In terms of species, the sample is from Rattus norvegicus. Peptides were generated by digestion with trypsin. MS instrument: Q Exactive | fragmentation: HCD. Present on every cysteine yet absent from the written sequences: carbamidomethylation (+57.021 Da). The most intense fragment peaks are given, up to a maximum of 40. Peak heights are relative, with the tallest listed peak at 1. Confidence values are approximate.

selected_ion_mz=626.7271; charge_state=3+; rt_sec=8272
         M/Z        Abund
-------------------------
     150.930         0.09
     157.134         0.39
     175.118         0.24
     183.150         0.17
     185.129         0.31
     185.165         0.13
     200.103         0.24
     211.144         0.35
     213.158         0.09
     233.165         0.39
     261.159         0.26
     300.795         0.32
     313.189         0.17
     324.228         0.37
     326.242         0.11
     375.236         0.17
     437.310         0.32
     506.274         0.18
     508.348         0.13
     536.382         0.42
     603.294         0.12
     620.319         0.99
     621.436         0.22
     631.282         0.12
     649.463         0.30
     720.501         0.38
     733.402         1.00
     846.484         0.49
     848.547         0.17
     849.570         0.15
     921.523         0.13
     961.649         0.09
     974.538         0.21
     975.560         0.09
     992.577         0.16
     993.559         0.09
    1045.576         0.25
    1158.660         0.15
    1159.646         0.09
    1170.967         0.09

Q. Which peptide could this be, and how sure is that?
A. LAPLLLVLAQLINMSLR - high, 99%

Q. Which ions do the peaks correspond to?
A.
mz,ion
157.134,a2
175.118,y1
183.150,internal PL-CO
185.129,b2
185.165,internal LV-CO
200.103,internal AQ
211.144,internal PL
213.158,internal LV
313.189,internal LAQ
324.228,internal PLL
326.242,internal LLV
375.236,y3
437.310,internal PLLL
506.274,y4
508.348,b5
536.382,internal PLLLV
603.294,y5-NH3
620.319,y5
621.436,b6
649.463,internal PLLLVL
720.501,b7
733.402,y6
846.484,y7
974.538,y8
1045.576,y9
1158.660,y10

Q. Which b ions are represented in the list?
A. b2, b5, b6 and b7.

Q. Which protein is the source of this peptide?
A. UDP-glucose:glycoprotein glucosyltransferase 1 (Uggt1, Q9JLA3), residues 1003 to 1019 (other genes whose proteins hold it: 1).